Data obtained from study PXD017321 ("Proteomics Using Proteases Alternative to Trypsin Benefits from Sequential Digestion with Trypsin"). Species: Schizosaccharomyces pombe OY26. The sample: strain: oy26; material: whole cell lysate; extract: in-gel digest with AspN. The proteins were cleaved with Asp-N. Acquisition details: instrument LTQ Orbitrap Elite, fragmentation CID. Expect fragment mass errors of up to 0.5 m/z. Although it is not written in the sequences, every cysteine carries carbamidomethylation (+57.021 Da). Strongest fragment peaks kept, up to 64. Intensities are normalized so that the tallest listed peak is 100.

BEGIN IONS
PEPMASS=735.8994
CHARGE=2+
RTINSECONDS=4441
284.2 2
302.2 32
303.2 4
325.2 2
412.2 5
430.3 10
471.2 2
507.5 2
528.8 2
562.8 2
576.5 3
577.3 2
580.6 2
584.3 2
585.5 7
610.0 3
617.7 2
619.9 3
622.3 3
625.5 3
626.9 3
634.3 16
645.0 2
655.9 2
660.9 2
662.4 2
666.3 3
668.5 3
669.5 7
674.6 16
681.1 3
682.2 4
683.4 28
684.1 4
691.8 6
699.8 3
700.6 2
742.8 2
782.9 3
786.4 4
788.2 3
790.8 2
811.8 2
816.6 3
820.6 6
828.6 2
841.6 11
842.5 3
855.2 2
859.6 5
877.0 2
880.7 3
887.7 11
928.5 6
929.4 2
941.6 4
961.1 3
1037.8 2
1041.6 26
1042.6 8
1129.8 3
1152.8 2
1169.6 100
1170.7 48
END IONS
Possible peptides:
#1 DIINQTRSIQPVS (99%)
Precursor error: +0.3 ppm
Explained intensity: 70%
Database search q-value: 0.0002
Protein: F-actin-capping protein subunit beta (acp2, Q9HGP5)
Location: 238-250
Protein's organism: Schizosaccharomyces pombe
Measured neutral mass: 1469.784 Da
Identified fragments: b10 = 1169.6; b10 isotope = 1170.7; y3 = 302.2; b12++ = 683.4; b9 = 1041.6; b11++ = 634.3; b12-H2O++ = 674.6; y8 = 887.7; b7 = 841.6; y4 = 430.3; b9 isotope = 1042.6; b8 = 928.5; y4-H2O = 412.2; b7 isotope = 842.5; y3-H2O = 284.2; b5 = 584.3; b8 isotope = 929.4